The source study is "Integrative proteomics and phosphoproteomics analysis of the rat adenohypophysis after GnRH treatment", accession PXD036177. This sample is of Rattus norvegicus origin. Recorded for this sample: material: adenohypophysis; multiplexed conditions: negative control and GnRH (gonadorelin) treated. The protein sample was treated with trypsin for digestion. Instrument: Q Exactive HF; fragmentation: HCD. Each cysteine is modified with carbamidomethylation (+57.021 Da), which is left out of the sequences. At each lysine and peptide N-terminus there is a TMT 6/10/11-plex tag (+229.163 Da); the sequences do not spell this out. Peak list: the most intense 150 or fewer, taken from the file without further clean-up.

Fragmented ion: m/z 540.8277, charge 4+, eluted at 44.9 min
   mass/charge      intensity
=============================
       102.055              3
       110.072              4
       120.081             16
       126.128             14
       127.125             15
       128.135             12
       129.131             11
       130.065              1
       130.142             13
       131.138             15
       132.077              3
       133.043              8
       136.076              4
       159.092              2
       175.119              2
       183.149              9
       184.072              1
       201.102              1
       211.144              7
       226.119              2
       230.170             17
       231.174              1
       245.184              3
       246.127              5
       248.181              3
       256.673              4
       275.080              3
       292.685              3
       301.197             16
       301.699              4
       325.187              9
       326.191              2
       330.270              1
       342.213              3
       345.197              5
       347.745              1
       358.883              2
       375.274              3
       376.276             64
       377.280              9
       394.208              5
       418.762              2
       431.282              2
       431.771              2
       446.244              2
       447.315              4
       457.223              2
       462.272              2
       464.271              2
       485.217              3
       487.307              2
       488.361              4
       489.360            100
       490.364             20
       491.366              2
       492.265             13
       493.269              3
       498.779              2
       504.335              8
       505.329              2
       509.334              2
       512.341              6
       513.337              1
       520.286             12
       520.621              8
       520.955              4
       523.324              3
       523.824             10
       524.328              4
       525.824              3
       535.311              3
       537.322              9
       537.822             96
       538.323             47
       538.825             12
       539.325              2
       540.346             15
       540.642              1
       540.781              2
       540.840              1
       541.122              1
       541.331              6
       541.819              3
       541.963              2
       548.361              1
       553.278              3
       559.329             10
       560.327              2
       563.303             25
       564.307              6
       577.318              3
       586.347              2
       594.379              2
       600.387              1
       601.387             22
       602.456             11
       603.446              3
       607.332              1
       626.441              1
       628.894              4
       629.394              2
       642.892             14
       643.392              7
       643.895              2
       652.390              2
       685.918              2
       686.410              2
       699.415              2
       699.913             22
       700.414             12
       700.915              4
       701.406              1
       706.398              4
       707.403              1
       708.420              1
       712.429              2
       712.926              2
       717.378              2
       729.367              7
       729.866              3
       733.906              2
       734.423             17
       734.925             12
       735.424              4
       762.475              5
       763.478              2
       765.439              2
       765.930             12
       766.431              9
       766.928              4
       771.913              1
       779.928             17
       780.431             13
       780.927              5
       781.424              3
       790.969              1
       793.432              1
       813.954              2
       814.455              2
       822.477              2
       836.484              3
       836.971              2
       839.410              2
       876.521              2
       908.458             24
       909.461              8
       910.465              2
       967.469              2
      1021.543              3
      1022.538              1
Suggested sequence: DFAPGKPLNCIIK [99%]
PTMs: only the fixed ones | Formula: C91[13C]12H169N20[15N]3O24S | Error: +3.3 ppm | Share of listed intensity explained: 63% | Bonds covered: 11 of 12 | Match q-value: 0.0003
Fragment annotation: 120.081 is Imm-F | 126.128 is reporter | 127.125 is reporter | 128.135 is reporter | 129.131 is reporter | 130.142 is reporter | 131.138 is reporter | 133.043 is Imm-C(cam) | 183.149 is int PL-CO | 211.144 is int PL | 226.119 is int APG | 230.170 is tag ion | 231.174 is tag ion M+1 | 245.184 is y2^2 | 275.080 is int NC | 325.187 is int PLN | 326.191 is int PLN M+1 | 345.197 is b1 | 376.276 is y1 | 377.280 is y1 M+1 | 464.271 is a2 | 485.217 is int PLNC | 489.360 is y2 | 490.364 is y2 M+1 | 491.366 is y2 M+2 | 492.265 is b2 | 493.269 is b2 M+1 | 512.341 is int PGK | 535.311 is a3 | 537.822 is b6^2 | 538.323 is b6^2 M+1 | 538.825 is b6^2 M+2 | 539.325 is b6^2 M+3 | 563.303 is b3 | 564.307 is b3 M+1 | 586.347 is b7^2 | 642.892 is b8^2 | 643.392 is b8^2 M+1 | 643.895 is b8^2 M+2 | 699.913 is b9^2 | 700.414 is b9^2 M+1 | 700.915 is b9^2 M+2 | 717.378 is b5 | 762.475 is y4 | 763.478 is y4 M+1 | 779.928 is b10^2 | 780.431 is b10^2 M+1 | 780.927 is b10^2 M+2 | 781.424 is b10^2 M+3 | 876.521 is y5